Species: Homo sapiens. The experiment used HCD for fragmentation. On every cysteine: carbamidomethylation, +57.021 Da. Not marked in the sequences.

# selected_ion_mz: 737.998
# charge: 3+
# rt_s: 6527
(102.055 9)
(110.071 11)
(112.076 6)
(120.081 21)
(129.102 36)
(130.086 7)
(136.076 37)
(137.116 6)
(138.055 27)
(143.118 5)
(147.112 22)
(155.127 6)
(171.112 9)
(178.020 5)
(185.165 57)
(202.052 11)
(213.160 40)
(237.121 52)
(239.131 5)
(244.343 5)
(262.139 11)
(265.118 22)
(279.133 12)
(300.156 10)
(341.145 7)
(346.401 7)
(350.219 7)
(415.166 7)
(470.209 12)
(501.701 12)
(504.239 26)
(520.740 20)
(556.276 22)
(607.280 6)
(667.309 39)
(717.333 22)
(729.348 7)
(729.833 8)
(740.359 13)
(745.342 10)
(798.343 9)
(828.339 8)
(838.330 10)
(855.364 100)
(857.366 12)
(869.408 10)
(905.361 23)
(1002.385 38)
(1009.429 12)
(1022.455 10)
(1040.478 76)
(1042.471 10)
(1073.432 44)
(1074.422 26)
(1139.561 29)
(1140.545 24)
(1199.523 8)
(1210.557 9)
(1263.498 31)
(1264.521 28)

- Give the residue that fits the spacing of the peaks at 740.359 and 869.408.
  Between the peaks lies a gap of 129.049, matching glutamate (E), for which the residue mass is 129.043.

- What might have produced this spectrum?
  1. LVHNFEEGGGVAM[Oxidation]GMYNQDK (confidence 99%)

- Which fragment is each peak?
  - 855.364: y7
- 1040.478: b10
- 185.165: a2
- 1073.432: y9
- 213.160: b2
- 667.309: y5
- 1002.385: y8
- 136.076: imm. Y
- 129.102: y1-H2O
- 1139.561: b11
- 504.239: y4
- 147.112: y1
- 120.081: imm. F
- 520.740: b10^2
- 740.359: b6
- 501.701: y8^2
- 110.071: imm. H
- 262.139: y2
- 1022.455: b10-H2O
- 869.408: b7
- 838.330: y7-NH3
- 102.055: imm. E
- 171.112: internal-VA
- 798.343: y6
- 350.219: b3
- 130.086: y1-NH3
- 143.118: internal-VA-CO

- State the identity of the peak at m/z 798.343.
  m/z 798.343 is labelled y6, which refers to the last 6 residues (MYNQDK), charge 1+.

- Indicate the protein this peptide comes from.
  Isocitrate dehydrogenase [NADP] cytoplasmic (IDH1, O75874), residues 168 to 187.